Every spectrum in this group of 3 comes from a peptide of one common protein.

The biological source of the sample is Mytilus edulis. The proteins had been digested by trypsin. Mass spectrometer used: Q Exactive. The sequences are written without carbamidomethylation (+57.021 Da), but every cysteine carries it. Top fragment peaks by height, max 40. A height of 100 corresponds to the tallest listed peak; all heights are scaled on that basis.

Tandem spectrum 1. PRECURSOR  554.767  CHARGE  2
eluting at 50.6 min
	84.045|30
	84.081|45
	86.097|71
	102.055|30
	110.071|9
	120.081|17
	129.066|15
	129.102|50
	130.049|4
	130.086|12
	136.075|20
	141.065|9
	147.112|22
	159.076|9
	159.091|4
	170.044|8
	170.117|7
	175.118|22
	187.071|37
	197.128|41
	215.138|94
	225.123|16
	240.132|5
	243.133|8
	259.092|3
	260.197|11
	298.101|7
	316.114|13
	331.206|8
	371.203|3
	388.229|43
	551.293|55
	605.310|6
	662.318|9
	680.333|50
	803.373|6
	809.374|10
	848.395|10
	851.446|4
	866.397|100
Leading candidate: EIGEEYGGVR
Confidence: almost certain
Matched peaks: 84.045: Imm-E-18 | 86.097: Imm-L/I | 102.055: a1 | 136.075: Imm-Y | 159.076: int(GE-28) | 175.118: y1 | 187.071: int(GE) | 215.138: a2 | 225.123: b2-18 | 243.133: b2 | 259.092: int(EE) | 298.101: int(GEE-18) | 316.114: int(GEE) | 331.206: y3 | 371.203: y4-17 | 388.229: y4 | 551.293: y5 | 662.318: y6-18 | 680.333: y6 | 809.374: y7 | 866.397: y8

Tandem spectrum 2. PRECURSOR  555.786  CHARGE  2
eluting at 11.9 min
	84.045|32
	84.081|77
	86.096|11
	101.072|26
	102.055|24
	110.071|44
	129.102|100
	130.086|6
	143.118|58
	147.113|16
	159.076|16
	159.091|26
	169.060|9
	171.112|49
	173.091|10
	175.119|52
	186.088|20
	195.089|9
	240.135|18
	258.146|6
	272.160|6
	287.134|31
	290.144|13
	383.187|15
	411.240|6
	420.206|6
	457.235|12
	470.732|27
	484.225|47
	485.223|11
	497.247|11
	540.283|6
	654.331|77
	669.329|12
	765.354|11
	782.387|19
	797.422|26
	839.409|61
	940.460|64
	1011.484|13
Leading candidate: VATGQVAGHDR
Confidence: almost certain
Matched peaks: 84.045: Imm-Q-17 | 101.072: Imm-Q | 110.071: Imm-H | 143.118: a2 | 159.076: int(TG) | 171.112: b2 | 173.091: int(AT) | 175.119: y1 | 186.088: int(GQ) | 195.089: int(GH) | 272.160: b3 | 287.134: int(TGQ) | 290.144: y2 | 383.187: y7-17^2 | 420.206: y8^2 | 457.235: b5 | 470.732: y9^2 | 484.225: y4 | 497.247: y10-18^2 | 654.331: y6 | 765.354: y7-17 | 782.387: y7 | 839.409: y8 | 940.460: y9 | 1011.484: y10

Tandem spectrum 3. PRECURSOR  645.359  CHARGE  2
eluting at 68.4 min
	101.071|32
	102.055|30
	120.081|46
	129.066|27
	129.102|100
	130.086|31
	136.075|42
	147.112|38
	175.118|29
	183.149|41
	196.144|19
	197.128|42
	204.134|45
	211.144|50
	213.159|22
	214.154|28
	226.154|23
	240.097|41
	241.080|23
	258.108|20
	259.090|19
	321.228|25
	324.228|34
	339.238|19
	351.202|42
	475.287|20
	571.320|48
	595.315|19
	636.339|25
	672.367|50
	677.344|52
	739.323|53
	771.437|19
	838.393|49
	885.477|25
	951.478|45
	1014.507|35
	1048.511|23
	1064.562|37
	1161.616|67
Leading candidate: KPLLVSADDFGK
Confidence: almost certain
Matched peaks: 120.081: Imm-F | 129.102: y1-18 | 130.086: y1-17 | 147.112: y1 | 204.134: y2 | 226.154: b2 | 321.228: b3-18 | 324.228: int(PLL) | 339.238: b3 | 351.202: y3 | 739.323: y7 | 838.393: y8 | 951.478: y9 | 1064.562: y10 | 1161.616: y11

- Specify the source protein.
  EML1_2 (MEDL_64875, A0A8S3VAL6).

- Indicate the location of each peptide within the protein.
  VATGQVAGHDR (13-23), EIGEEYGGVR (197-206), KPLLVSADDFGK (519-530).

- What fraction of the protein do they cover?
  33 of the 588 residues, or 6%.